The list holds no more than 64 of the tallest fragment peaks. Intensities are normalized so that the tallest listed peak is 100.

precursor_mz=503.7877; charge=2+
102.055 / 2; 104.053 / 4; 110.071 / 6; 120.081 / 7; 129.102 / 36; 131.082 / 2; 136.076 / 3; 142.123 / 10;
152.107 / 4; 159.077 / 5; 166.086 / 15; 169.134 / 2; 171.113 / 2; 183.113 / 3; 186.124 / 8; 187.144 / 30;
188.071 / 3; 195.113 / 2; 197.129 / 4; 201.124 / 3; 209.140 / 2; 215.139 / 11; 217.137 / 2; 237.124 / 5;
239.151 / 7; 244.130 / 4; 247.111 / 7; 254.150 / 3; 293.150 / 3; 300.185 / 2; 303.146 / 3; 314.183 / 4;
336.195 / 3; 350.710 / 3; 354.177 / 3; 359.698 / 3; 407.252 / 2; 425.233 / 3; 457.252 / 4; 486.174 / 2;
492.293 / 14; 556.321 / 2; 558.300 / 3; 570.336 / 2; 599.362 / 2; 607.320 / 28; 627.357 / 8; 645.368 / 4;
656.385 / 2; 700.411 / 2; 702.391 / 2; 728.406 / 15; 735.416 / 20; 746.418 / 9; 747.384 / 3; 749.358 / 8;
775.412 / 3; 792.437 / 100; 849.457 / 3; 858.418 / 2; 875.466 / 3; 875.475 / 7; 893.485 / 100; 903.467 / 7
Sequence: ITGKDRVAF
P(correct): 99%
PTMs: none | Elemental formula: C45H75N13O13 | Calculated monoisotopic mass: 1005.5607 Da | Error: +0.1 ppm | Explained intensity: 65% | Bond coverage: 8 of 8 | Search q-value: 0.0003 | Taxon: Caenorhabditis elegans | Neutral mass: 1005.561 Da | Residues the ladder does not order: none
Interpreted peaks:
102.055 / 2 n/a; 104.053 / 4 n/a; 110.071 / 6 n/a; 120.081 / 7 Imm-F; 129.102 / 36 n/a; 131.082 / 2 TG-CO internal; 136.076 / 3 n/a; 142.123 / 10 n/a;
152.107 / 4 n/a; 159.077 / 5 TG internal; 166.086 / 15 y1; 169.134 / 2 n/a; 171.113 / 2 VA internal; 183.113 / 3 n/a; 186.124 / 8 GK internal; 187.144 / 30 a2;
188.071 / 3 n/a; 195.113 / 2 n/a; 197.129 / 4 b2-H2O; 201.124 / 3 n/a; 209.140 / 2 n/a; 215.139 / 11 b2; 217.137 / 2 n/a; 237.124 / 5 y2;
239.151 / 7 n/a; 244.130 / 4 KD internal; 247.111 / 7 n/a; 254.150 / 3 b3-H2O; 293.150 / 3 n/a; 300.185 / 2 n/a; 303.146 / 3 n/a; 314.183 / 4 n/a;
336.195 / 3 y3; 350.710 / 3 n/a; 354.177 / 3 n/a; 359.698 / 3 y6-NH3^2; 407.252 / 2 n/a; 425.233 / 3 n/a; 457.252 / 4 GKDR internal; 486.174 / 2 n/a;
492.293 / 14 y4; 556.321 / 2 n/a; 558.300 / 3 n/a; 570.336 / 2 n/a; 599.362 / 2 n/a; 607.320 / 28 y5; 627.357 / 8 n/a; 645.368 / 4 n/a;
656.385 / 2 n/a; 700.411 / 2 n/a; 702.391 / 2 n/a; 728.406 / 15 n/a; 735.416 / 20 y6; 746.418 / 9 n/a; 747.384 / 3 n/a; 749.358 / 8 n/a;
775.412 / 3 y7-NH3; 792.437 / 100 y7; 849.457 / 3 n/a; 858.418 / 2 n/a; 875.466 / 3 n/a; 875.475 / 7 y8-H2O; 893.485 / 100 y8; 903.467 / 7 n/a

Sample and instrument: The biological material was derived from Caenorhabditis elegans. Recorded for this sample: strain: syp-4::ha(ie29); gfp::cosa-1(meIs8); genotype: HA-tagged SYP-4, GFP-tagged COSA-1; material: meiotic nuclei from germline; time: young adult (48 hours after L1); medium: peptone-enriched nematode growth medium with E. coli OP50; treatment: bait: anti-HA antibody (SYP-4::HA); extract: anti-HA immunoprecipitation, in-gel digestion. Enzyme: chymotrypsin.